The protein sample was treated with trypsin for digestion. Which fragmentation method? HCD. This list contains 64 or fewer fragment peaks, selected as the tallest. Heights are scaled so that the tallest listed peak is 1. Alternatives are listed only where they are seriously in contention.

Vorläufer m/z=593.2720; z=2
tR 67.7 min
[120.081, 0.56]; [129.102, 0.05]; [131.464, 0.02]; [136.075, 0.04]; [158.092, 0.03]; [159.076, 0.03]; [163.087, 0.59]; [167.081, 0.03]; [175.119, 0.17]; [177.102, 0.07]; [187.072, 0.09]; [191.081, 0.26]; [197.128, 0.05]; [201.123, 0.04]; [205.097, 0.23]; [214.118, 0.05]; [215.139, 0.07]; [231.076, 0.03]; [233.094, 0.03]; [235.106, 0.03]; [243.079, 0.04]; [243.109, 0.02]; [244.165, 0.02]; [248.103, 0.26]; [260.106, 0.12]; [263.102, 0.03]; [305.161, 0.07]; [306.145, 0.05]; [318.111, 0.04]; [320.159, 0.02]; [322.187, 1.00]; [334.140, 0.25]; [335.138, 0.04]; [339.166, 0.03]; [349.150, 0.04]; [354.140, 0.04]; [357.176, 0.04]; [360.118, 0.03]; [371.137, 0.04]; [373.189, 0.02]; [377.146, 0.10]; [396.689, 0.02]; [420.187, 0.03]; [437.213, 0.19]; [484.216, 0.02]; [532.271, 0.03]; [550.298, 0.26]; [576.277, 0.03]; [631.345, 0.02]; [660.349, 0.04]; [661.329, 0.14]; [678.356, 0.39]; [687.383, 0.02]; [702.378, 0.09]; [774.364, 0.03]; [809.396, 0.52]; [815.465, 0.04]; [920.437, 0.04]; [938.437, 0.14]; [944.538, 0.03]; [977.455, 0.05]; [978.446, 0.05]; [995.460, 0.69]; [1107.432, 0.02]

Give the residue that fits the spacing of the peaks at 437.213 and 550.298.
Taking the difference yields 113.085, in agreement with leucine or isoleucine (L/I), residue mass 113.084.

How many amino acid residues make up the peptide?
It contains 9 residues.

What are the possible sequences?
  (carb)-FGEMQLDFR, secure, 99%

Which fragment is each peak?
175.119 = y1 | 322.187 = y2 | 437.213 = y3 | 550.298 = y4 | 678.356 = y5 | 809.396 = y6 | 938.437 = y7 | 995.460 = y8 | 191.081 = b1 | 248.103 = b2 | 377.146 = b3 | 158.092 = y1-NH3 | 305.161 = y2-NH3 | 420.187 = y3-NH3 | 660.349 = y5-H2O | 661.329 = y5-NH3 | 396.689 = y6-NH3++ | 920.437 = y7-H2O | 977.455 = y8-H2O | 163.087 = a1 | 349.150 = a3 | 159.076 = GE-CO internal | 187.072 = GE internal | 235.106 = DF-CO internal | 260.106 = MQ internal | 263.102 = DF internal | 318.111 = GEM internal | 357.176 = QLD internal | 373.189 = MQL internal | 120.081 = imm F